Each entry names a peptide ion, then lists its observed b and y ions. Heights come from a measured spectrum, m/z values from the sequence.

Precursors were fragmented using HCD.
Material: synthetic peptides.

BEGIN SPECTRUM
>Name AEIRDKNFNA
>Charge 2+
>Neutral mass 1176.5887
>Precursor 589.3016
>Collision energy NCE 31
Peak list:
201.087=71 [b2+];
204.098=49 [y2+];
351.166=10 [y3+];
414.222=58 [b7++];
470.272=24 [b4+];
487.756=94 [b8++];
489.262=72 [y8++];
544.778=48 [b9++];
553.783=100 [y9++];
585.299=32 [b5+];
713.394=81 [b6+];
827.437=97 [b7+];
864.432=14 [y7+];
974.505=76 [b8+];
977.516=21 [y8+]
END SPECTRUM

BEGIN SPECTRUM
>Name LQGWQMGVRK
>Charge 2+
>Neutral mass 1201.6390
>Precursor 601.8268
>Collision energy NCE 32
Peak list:
147.113=3 [y1+];
242.150=30 [b2+];
299.171=11 [b3+];
303.214=4 [y2+];
359.705=1 [y6++];
402.282=2 [y3+];
452.745=2 [y7++];
459.304=14 [y4+];
481.255=11 [y8++];
485.251=2 [b4+];
528.774=1 [b9++];
545.285=13 [y9++];
590.344=20 [y5+];
718.403=28 [y6+];
904.482=13 [y7+];
961.504=100 [y8+];
1056.541=1 [b9+];
1089.562=4 [y9+]
END SPECTRUM

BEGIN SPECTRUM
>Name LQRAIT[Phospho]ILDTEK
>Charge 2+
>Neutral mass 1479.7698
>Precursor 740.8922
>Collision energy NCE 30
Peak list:
147.113=76 [y1+];
276.155=37 [y2+];
377.203=100 [y3+];
492.230=47 [y4+];
582.372=39 [b5+];
605.314=45 [y5+];
718.398=46 [y6+];
989.554=24 [b8+];
1104.581=31 [b9+]
END SPECTRUM

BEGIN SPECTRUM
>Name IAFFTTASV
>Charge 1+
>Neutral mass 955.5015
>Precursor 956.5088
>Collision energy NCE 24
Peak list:
185.128=2 [b2+];
205.118=2 [y2+];
276.155=3 [y3+];
332.197=21 [b3+];
377.203=6 [y4+];
478.251=36 [y5+];
479.265=17 [b4+];
580.313=35 [b5+];
625.319=26 [y6+];
681.361=36 [b6+];
752.398=100 [b7+];
772.388=23 [y7+];
839.430=36 [b8+]
END SPECTRUM

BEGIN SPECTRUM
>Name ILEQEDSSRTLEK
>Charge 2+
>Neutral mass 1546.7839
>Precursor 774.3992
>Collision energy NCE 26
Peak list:
147.113=26 [y1+];
227.175=35 [b2+];
276.155=24 [y2+];
356.218=16 [b3+];
389.239=5 [y3+];
484.277=8 [b4+];
490.287=7 [y4+];
580.283=7 [b10++];
596.794=34 [y10++];
613.319=7 [b5+];
636.825=5 [b11++];
646.388=5 [y5+];
661.315=100 [y11++];
701.346=13 [b12++];
717.857=55 [y12++];
728.346=15 [b6+];
733.420=6 [y6+];
820.452=27 [y7+];
935.479=25 [y8+];
1058.511=6 [b9+];
1064.522=25 [y9+];
1159.559=6 [b10+];
1192.580=18 [y10+];
1272.643=22 [b11+];
1321.623=25 [y11+];
1401.686=22 [b12+]
END SPECTRUM

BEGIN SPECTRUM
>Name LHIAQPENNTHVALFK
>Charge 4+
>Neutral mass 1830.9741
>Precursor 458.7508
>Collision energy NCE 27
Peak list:
147.113=16 [y1+];
218.139=3 [b4++];
251.150=66 [b2+];
282.169=11 [b5++];
294.181=22 [y2+];
330.695=3 [b6++];
357.719=5 [y6++];
364.234=60 [b3+];
407.265=10 [y3+];
408.242=6 [y7++];
423.891=72 [y11+++];
435.271=57 [b4+];
465.264=9 [y8++];
478.302=16 [y4+];
522.285=42 [y9++];
563.330=39 [b5+];
577.371=13 [y5+];
586.807=18 [y10++];
635.333=100 [y11++];
714.430=12 [y6+];
815.477=8 [y7+];
929.520=3 [y8+];
1043.563=7 [y9+];
1172.606=2 [y10+]
END SPECTRUM

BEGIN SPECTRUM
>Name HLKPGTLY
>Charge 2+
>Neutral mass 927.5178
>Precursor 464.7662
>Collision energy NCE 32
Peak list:
182.081=69 [y1+];
251.150=100 [b2+];
295.165=24 [y2+];
317.687=19 [b6++];
374.229=33 [b7++];
379.245=20 [b3+];
533.319=14 [b5+];
550.287=50 [y5+];
634.367=22 [b6+];
678.382=49 [y6+];
747.451=11 [b7+];
791.466=24 [y7+]
END SPECTRUM

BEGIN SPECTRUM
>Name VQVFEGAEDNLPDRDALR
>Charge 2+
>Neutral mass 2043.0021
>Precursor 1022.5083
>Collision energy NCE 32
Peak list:
175.119=51 [y1+];
228.134=71 [b2+];
288.203=5 [y2+];
327.203=28 [b3+];
359.240=87 [y3+];
474.271=25 [b4+];
535.291=100 [y9++];
592.805=22 [y10++];
603.314=8 [b5+];
630.368=47 [y5+];
657.326=2 [y11++];
692.844=5 [y12++];
721.355=60 [y13++];
731.372=8 [b7+];
785.876=6 [y14++];
842.448=9 [y7+];
859.411=8 [y15++];
860.415=7 [b8+];
908.945=14 [y16++];
955.532=5 [y8+];
972.974=3 [y17++];
975.442=13 [b9+];
1069.575=33 [y9+];
1089.485=2 [b10+];
1184.602=6 [y10+];
1202.569=8 [b11+];
1414.649=5 [b13+];
1441.703=3 [y13+];
1570.750=3 [y14+];
1685.777=21 [b15+];
1756.814=4 [b16+];
1869.898=7 [b17+]
END SPECTRUM

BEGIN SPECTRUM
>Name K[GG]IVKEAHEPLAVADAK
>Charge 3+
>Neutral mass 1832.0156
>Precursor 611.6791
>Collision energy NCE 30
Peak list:
147.113=18 [y1+];
218.150=48 [y2+];
333.177=3 [y3+];
356.229=10 [b2+];
392.732=27 [y8++];
404.214=10 [y4+];
455.298=7 [b3+];
460.769=36 [b7++];
503.282=12 [y5+];
525.291=79 [b8++];
525.783=36 [y10++];
561.301=6 [y11++];
573.817=9 [b9++];
574.320=24 [y6+];
630.359=17 [b10++];
665.878=22 [b11++];
687.404=9 [y7+];
689.870=8 [y13++];
712.435=5 [b5+];
715.412=11 [b12++];
739.404=21 [y14++];
750.930=4 [b13++];
783.472=9 [b6+];
784.456=100 [y8+];
795.946=6 [y15++];
808.444=39 [b14++];
843.962=6 [b15++];
913.499=15 [y9+];
920.531=10 [b7+];
1049.574=24 [b8+];
1050.558=13 [y10+]
END SPECTRUM

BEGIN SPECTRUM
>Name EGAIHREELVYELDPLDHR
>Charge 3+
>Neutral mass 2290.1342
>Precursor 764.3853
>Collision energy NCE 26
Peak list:
175.119=8 [y1+];
258.108=7 [b3+];
312.178=39 [y2+];
319.174=41 [y5++];
371.193=3 [b4+];
376.688=7 [y6++];
427.205=4 [y3+];
433.230=8 [y7++];
461.723=11 [b8++];
497.751=9 [y8++];
508.251=4 [b5+];
518.265=44 [b9++];
540.289=3 [y4+];
567.799=77 [b10++];
579.283=27 [y9++];
628.817=3 [y10++];
637.342=99 [y5+];
649.330=35 [b11++];
685.359=3 [y11++];
713.852=100 [b12++];
752.369=58 [y6+];
770.394=30 [b13++];
827.907=71 [b14++];
865.453=34 [y7+];
922.438=3 [b8+];
960.982=11 [y15++];
990.489=17 [b17++];
994.495=25 [y8+];
1035.522=11 [b9+];
1059.019=4 [b18++];
1134.590=30 [b10+];
1157.559=32 [y9+];
1256.627=4 [y10+];
1297.654=3 [b11+];
1426.696=6 [b12+];
1654.807=4 [b14+]
END SPECTRUM

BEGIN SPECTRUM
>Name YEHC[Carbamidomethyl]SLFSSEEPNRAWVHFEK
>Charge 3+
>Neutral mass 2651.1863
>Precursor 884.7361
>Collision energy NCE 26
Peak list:
423.224=18 [y3+];
430.172=45 [b3+];
560.283=9 [y4+];
642.336=9 [y10++];
706.857=9 [y11++];
790.319=18 [b6+];
858.410=27 [y14++];
931.945=36 [y15++];
988.487=18 [y16++];
1032.003=82 [y17++];
1046.963=36 [b17++];
1112.018=100 [y18++];
1115.492=9 [b18++];
1180.547=27 [y19++]
END SPECTRUM

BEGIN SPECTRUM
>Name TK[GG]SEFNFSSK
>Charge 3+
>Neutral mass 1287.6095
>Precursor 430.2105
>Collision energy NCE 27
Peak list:
147.113=45 [y1+];
234.145=46 [y2+];
234.626=11 [y4++];
321.177=100 [y3+];
344.193=24 [b2+];
431.225=10 [b3+];
468.245=95 [y4+];
560.267=36 [b4+];
582.288=83 [y5+];
707.336=35 [b5+];
729.357=39 [y6+];
821.379=14 [b6+];
945.431=9 [y8+]
END SPECTRUM

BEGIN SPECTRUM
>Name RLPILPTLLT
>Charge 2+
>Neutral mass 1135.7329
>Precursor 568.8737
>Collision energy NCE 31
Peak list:
120.066=7 [y1+];
233.150=17 [y2+];
297.210=4 [b5++];
345.737=8 [b6++];
396.261=12 [b7++];
452.803=5 [b8++];
480.329=11 [b4+];
544.334=3 [y5+];
593.413=75 [b5+];
791.514=60 [b7+];
904.598=100 [b8+];
1017.682=9 [b9+]
END SPECTRUM

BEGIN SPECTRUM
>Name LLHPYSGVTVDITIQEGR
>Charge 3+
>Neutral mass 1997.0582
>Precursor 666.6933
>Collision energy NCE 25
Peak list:
175.119=15 [y1+];
227.175=11 [b2+];
232.140=15 [y2+];
301.666=7 [y5++];
361.183=15 [y3+];
364.234=7 [b3+];
408.732=7 [y7++];
484.764=15 [b9++];
489.242=59 [y4+];
534.298=7 [b10++];
591.811=41 [b11++];
602.326=52 [y5+];
648.353=15 [b12++];
698.877=15 [b13++];
703.373=100 [y6+];
768.404=7 [b7+];
816.457=26 [y7+];
867.472=41 [b8+];
931.484=59 [y8+];
968.520=22 [b9+];
1030.553=11 [y9+];
1067.588=7 [b10+];
1182.615=33 [b11+]
END SPECTRUM